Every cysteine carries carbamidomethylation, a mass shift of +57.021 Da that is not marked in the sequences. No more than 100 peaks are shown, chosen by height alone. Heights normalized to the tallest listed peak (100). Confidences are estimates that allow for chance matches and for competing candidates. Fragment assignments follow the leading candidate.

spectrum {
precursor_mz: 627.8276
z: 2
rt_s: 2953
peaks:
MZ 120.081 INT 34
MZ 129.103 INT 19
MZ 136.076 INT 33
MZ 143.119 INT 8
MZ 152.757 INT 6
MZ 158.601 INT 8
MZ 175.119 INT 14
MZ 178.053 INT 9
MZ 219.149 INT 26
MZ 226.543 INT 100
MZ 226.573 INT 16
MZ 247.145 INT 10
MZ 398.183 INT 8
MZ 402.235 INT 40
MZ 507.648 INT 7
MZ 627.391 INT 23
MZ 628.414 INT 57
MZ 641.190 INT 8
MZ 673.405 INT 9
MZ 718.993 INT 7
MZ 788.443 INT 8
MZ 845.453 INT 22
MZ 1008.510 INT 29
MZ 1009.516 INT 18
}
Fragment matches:
175.119 y1
673.405 y6
788.443 y7
845.453 y8
1008.510 y9
247.145 b2
219.149 a2
120.081 F immonium
136.076 Y immonium
1009.516 y9 13C
Assignment: VFYGDANTIVR - 90%
Mods: none | Elemental formula: C57H87N15O17 | Theoretical neutral mass: 1253.6404 Da | Precursor error: +0.2 ppm | Explained intensity: 39% | Backbone bonds with an ion: 5 of 10 | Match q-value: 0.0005 | Measured neutral mass: 1253.641 Da | Residues the ladder does not order: V1-F2, A6-V10

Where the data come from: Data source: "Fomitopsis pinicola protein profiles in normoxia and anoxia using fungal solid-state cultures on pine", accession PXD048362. The sample derives from Fomitopsis pinicola. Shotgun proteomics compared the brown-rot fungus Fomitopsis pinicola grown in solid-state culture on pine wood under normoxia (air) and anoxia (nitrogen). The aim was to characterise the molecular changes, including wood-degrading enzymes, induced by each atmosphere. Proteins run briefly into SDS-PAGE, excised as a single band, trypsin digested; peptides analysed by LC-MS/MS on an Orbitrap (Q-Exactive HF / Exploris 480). Peptides were produced with trypsin as the protease. These spectra were measured on Orbitrap Exploris 480.